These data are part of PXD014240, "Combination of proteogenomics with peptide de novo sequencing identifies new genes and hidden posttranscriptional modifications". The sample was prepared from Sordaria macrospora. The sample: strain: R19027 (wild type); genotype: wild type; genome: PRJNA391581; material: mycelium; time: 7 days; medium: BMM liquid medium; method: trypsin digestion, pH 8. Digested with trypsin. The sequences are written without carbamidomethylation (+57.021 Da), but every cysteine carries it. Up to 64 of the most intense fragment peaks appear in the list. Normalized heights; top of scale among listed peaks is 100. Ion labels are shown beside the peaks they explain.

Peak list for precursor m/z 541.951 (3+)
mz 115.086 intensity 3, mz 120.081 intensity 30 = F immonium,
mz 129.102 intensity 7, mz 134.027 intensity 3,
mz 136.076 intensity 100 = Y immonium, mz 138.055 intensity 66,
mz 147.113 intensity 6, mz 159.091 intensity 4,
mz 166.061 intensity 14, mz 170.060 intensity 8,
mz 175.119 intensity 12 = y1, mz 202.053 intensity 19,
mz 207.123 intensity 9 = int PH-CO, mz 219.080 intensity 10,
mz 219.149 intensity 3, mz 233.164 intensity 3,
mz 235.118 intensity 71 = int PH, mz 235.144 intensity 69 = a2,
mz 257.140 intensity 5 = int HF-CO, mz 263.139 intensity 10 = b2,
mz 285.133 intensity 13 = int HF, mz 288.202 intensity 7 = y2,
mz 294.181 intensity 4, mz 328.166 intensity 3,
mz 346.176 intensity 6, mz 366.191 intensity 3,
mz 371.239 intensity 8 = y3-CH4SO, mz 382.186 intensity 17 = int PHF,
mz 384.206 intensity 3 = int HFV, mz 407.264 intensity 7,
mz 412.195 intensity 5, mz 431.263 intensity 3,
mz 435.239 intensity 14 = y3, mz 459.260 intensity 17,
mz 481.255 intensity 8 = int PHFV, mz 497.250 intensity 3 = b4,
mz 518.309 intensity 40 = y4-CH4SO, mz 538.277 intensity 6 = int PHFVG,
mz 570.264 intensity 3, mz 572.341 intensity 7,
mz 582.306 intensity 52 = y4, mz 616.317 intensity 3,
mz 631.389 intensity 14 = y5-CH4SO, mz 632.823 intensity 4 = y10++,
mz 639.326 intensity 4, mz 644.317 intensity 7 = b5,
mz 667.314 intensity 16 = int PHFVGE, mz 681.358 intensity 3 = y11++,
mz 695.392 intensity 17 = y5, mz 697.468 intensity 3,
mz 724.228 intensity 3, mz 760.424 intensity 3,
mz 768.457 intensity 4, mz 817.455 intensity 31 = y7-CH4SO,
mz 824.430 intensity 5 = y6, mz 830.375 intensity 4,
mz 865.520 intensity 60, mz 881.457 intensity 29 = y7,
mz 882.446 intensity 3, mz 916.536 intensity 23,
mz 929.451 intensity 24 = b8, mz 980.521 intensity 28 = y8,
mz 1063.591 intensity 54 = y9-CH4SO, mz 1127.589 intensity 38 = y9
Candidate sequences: {"VYPHFVGEIFM[Oxidation]LR": "99%"}
Molecular formula: C78H114N18O18S | Matched intensity: 70% | Backbone bonds with an ion: 11 of 12 | Protein: Methyltransferase (SMACR_07006, A0A8S8ZRQ7) | Location: 256-268 | Organism: Sordaria macrospora | Neutral mass: 1622.831 Da